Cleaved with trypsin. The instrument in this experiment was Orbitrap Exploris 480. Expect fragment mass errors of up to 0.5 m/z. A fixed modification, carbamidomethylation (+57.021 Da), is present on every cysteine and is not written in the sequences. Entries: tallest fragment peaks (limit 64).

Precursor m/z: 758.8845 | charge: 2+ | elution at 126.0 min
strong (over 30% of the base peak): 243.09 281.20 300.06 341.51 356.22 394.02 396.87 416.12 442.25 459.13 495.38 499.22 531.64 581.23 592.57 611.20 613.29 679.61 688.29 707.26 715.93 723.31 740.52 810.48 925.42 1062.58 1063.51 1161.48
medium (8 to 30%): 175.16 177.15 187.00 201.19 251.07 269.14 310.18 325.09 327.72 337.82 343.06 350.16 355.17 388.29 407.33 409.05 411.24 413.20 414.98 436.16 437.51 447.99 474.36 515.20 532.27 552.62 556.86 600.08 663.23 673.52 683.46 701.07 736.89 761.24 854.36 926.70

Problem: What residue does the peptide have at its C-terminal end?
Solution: Arginine, written R.

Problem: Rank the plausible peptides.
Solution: (+42.01)-AEIVHDFFPLMR (99%)

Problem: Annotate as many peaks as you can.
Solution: 175.16 = y_1+, 243.09 = b_2+, 356.22 = b_3+, 581.23 = y_9++, 663.23 = y_5+, 707.26 = b_6+, 810.48 = y_6+, 854.36 = b_7+, 925.42 = y_7+, 1062.58 = y_8+, 1161.48 = y_9+

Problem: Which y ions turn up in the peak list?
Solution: y1, y5, y6, y7, y8 and y9.

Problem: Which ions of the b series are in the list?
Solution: b2, b3, b6 and b7.

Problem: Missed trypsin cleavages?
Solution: None were missed.